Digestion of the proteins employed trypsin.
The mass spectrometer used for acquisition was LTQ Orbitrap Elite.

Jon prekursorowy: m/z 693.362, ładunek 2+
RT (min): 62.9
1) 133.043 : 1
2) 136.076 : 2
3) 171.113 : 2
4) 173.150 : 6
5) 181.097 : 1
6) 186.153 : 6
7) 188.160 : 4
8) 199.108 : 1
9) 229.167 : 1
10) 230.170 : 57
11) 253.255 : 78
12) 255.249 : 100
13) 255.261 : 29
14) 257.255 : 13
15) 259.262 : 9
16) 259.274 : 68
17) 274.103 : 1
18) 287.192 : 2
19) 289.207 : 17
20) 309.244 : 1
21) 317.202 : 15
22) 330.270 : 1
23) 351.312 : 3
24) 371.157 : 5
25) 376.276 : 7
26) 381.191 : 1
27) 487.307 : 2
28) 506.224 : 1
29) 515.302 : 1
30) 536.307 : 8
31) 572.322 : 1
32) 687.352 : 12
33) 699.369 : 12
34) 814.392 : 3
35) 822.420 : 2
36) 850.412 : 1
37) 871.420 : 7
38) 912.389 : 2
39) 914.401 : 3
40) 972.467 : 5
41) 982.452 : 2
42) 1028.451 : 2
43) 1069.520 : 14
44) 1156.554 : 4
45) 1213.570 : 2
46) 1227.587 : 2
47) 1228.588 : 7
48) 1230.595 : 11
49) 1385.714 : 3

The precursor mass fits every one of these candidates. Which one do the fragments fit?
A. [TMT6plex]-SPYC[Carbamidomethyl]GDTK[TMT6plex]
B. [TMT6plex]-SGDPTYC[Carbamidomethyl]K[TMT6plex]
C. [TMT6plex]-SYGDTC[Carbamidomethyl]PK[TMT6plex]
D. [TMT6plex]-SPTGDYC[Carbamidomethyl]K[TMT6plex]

Final answer: D, [TMT6plex]-SPTGDYC[Carbamidomethyl]K[TMT6plex]. Count the b and y ions that match: 4 for A, 7 for B, 3 for C and 12 for D.

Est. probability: 0.99
Fragment annotation: y(1) 376.276; y(2) 536.307; y(3) 699.369; y(4) 814.392; y(5) 871.420; y(6) 972.467; y(7) 1069.520; b(1) 317.202; b(3) 515.302; b(4) 572.322; b(5) 687.352; b(6) 850.412; a(1) 289.207; a(3) 487.307; a(6) 822.420; p 1385.714; imm. C(cam) 133.043; imm. Y 136.076; tag ion 230.170